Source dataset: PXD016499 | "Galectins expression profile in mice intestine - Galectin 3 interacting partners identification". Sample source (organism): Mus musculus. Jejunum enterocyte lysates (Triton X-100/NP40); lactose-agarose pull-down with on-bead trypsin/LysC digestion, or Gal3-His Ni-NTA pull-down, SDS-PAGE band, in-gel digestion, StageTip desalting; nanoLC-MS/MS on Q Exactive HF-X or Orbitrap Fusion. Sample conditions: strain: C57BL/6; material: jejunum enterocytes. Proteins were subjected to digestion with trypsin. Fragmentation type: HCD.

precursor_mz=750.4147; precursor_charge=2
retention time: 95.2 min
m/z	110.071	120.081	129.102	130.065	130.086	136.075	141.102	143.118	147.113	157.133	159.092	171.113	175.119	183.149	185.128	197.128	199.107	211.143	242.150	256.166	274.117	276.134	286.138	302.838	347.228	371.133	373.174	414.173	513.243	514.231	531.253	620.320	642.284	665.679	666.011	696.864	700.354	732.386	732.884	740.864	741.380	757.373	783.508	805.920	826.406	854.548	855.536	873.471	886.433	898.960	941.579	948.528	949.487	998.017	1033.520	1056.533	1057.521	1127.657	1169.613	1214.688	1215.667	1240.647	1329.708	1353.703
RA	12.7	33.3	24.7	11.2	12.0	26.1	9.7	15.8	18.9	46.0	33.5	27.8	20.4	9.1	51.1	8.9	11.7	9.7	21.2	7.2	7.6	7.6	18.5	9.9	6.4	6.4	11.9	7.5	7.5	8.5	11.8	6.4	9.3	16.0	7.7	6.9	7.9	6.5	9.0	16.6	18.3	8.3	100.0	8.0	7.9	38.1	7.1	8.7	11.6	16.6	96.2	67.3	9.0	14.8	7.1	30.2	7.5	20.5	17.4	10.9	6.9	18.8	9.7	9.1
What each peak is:
175.119  y1
783.508  y7
854.548  y8
941.579  y9
1127.657  y10
1214.688  y11
1329.708  y12
171.113  b2
286.138  b3
373.174  b4
143.118  a2
159.092  W immonium
Suggested sequence: VADSWSAPILTLAR
Estimated probability: 99%
PTMs: none
Elemental formula: C68H110N18O20
Calculated monoisotopic mass: 1498.8144 Da
Mass error: +0.3 ppm
Share of listed intensity explained: 35%
Backbone bonds with an ion: 7 of 13
Precursor neutral mass: 1498.815 Da